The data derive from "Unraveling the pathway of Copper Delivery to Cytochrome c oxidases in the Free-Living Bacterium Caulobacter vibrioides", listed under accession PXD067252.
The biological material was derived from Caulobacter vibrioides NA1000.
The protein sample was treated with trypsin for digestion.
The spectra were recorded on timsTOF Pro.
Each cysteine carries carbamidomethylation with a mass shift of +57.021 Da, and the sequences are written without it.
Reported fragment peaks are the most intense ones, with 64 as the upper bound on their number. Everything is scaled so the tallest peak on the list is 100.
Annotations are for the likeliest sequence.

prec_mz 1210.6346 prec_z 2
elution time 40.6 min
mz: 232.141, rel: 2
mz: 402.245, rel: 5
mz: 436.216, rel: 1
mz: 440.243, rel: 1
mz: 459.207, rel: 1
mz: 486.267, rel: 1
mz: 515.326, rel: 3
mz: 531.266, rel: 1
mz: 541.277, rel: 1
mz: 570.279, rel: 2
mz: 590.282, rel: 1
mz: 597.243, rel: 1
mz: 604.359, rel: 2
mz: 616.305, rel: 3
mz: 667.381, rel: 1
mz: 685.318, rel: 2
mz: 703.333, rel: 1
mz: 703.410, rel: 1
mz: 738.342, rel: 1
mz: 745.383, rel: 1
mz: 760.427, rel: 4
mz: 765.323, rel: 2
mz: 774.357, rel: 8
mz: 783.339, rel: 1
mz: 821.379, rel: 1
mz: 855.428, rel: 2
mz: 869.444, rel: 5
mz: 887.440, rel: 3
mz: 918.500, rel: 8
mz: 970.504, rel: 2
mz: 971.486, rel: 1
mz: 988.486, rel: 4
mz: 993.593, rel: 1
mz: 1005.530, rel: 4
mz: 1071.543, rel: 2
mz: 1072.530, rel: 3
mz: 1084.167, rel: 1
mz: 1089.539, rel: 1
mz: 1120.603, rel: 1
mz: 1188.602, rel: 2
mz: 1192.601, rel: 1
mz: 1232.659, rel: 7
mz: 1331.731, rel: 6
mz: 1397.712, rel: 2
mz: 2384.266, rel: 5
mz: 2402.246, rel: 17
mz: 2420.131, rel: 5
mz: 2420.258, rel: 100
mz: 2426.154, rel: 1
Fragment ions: 232.141: y2 +GR; 402.245: y4 +GI; 515.326: y5 +L; 703.410: y7 +TS; 760.427: y8 +G; 918.500: y10 +GT; 1005.530: y11 +S; 1232.659: y13 +NL; 1331.731: y14 +V; 616.305: b7; 703.333: b8 +S; 774.357: b9 +A; 887.440: b10 +L; 988.486: b11 +T; 1089.539: b12 +T; 1188.602: b13 +V; 685.318: b8-H2O; 869.444: b10-H2O; 1071.543: b12-H2O; 1397.712: b15-H2O; 2420.258: prec
Peptide: GAATIDSSALTTVNLSGTGTSLGIGR
Posterior probability: 99%
Calculated mass: 2419.2554 Da; Mass error: -0.3 ppm; Explained intensity: 75%; Cleavages seen: 14 of 25; Protein match: S-layer protein (rsaA, P35828); Neutral mass: 2419.255 Da